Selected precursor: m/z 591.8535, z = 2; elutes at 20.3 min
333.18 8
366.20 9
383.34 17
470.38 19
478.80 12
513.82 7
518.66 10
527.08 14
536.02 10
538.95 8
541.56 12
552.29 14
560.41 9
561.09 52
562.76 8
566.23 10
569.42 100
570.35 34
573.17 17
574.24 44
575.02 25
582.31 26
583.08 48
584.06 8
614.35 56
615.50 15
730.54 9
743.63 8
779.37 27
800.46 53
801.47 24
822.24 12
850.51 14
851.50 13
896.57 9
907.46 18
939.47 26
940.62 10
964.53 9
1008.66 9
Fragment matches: 333.18 = y3 +GTR; 614.35 = y6 +PLA; 743.63 = y7 +E; 800.46 = y8 +G; 478.80 = y9^2 +R; 383.34 = b3 +IIR; 569.42 = b5 +GE; 779.37 = b7 +PL; 850.51 = b8 +A; 907.46 = b9 +G; 1008.66 = b10 +T; 939.47 = y9-NH3; 366.20 = b3-NH3; 552.29 = b5-NH3; 583.08 = p-H2O^2; 570.35 = b5 iso1; 615.50 = y6 iso1; 801.47 = y8 iso1; 940.62 = y9-NH3 iso1
Best candidate: IIRGEPLAGTR
Conf.: 0.99
Formula: C51H91N17O15 | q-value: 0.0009 | From protein: DUF4201 domain-containing protein (Tb11.02.0210, Q386P9) | Position in protein: 159-169 | Organism: Trypanosoma brucei | Order not shown by the fragments: P6-L7

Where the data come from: organism=Trypanosoma brucei. Cleavage enzyme: trypsin. Instrument: LTQ Orbitrap (fragmentation by CID). Expect fragment mass errors of up to 0.5 m/z.